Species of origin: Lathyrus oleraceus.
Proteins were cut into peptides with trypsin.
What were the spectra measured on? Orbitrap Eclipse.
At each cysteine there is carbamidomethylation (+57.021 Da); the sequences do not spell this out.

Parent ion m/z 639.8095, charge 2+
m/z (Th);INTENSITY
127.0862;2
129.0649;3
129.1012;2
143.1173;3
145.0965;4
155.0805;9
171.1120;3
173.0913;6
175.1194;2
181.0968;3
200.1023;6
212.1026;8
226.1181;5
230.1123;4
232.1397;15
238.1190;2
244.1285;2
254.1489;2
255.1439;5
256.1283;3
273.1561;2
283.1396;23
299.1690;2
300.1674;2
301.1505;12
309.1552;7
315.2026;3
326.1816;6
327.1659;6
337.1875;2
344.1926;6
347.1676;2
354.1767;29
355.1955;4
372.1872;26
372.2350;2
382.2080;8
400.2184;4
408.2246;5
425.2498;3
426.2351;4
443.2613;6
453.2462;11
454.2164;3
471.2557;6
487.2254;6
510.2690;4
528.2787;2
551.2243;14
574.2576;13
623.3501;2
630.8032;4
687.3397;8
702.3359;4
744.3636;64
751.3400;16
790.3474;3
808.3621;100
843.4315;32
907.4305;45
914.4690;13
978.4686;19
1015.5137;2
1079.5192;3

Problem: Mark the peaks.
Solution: y1 +R 175.1194; y2 +G 232.1397; y3 +D 347.1676; y5 +GM[Oxidation] 551.2243; y7 +LS 751.3400; y8 +G 808.3621; y9 +V 907.4305; y9++ 454.2164; y10 +A 978.4686; y11 +T 1079.5192; b2 +AG 129.0649; b3 +A 200.1023; b4 +T 301.1505; b5 +A 372.1872; b6 +V 471.2557; b7 +G 528.2787; y5-CH4SO 487.2254; y6-CH4SO 574.2576; y7-CH4SO 687.3397; y8-CH4SO 744.3636; y8-H2O 790.3474; y9-CH4SO 843.4315; y10-CH4SO 914.4690; y11-CH4SO 1015.5137; b4-H2O 283.1396; b5-H2O 354.1767; b6-H2O 453.2462; b7-H2O 510.2690; b8-H2O 623.3501; a4 273.1561; a5 344.1926; a6 443.2613; precursor-H2O++ 630.8032; int AV-CO 143.1173; int AT-CO 145.0965; int AT-H2O 155.0805; int AV 171.1120; int AT 173.0913; int GAT-H2O 212.1026; int ATA-H2O 226.1181; int GAT 230.1123; int ATA 244.1285

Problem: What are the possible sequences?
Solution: AGATAVGLSGM[Oxidation]DGR - 0.99

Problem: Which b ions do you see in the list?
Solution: b2, b3, b4, b5, b6 and b7.

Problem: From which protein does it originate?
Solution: acetylglutamate kinase (KIW84_050929, A0A9D5AD54, Pisum sativum), residues 171 to 184.

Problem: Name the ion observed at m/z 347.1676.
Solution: m/z 347.1676 = y3; the last 3 residues (DGR), charge 1+.